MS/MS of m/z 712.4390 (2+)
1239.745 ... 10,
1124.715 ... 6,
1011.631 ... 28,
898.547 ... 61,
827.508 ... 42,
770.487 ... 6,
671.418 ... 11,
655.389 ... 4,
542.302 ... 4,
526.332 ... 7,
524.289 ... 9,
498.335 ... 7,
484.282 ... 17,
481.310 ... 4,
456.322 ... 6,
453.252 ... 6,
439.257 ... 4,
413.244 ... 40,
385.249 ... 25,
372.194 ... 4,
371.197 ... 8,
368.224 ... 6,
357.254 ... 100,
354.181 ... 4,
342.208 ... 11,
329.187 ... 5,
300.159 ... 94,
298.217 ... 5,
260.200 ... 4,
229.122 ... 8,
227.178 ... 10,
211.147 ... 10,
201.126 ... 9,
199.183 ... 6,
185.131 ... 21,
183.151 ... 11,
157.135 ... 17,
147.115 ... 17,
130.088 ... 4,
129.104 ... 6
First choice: IADLLAGVNTVPIK, 99%
PTMs: none
Precursor mass error: +13.2 ppm
Share of listed intensity explained: 89%
Backbone bonds with an ion: 11 of 13
Observed mass: 1422.863 Da
Order taken from the database: I1-A2, N9-T10
Marked peaks: y1-H2O+ (129.104) | y1-NH3+ (130.088) | y1+ (147.115) | a2+ (157.135) | internal-PI-CO (183.151) | b2+ (185.131) | internal-LL-CO (199.183) | internal-TV (201.126) | internal-PI (211.147) | internal-LL (227.178) | internal-DL (229.122) | y2+ (260.200) | internal-LLA (298.217) | b3+ (300.159) | internal-DLL (342.208) | y3+ (357.254) | internal-GVNT (372.194) | a4+ (385.249) | b4+ (413.244) | y4+ (456.322) | a5+ (498.335) | b5+ (526.332) | y6+ (671.418) | y7+ (770.487) | y8+ (827.508) | y9+ (898.547) | y10+ (1011.631) | y11+ (1124.715) | y12+ (1239.745)

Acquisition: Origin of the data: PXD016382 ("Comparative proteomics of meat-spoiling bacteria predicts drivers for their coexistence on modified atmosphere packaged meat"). Experimental condition: material: bacterial cells; medium: meat simulation medium; time: exponential growth phase. Proteolysis was carried out with trypsin. The measurements used Q Exactive HF-X as the mass spectrometer and HCD for fragmentation.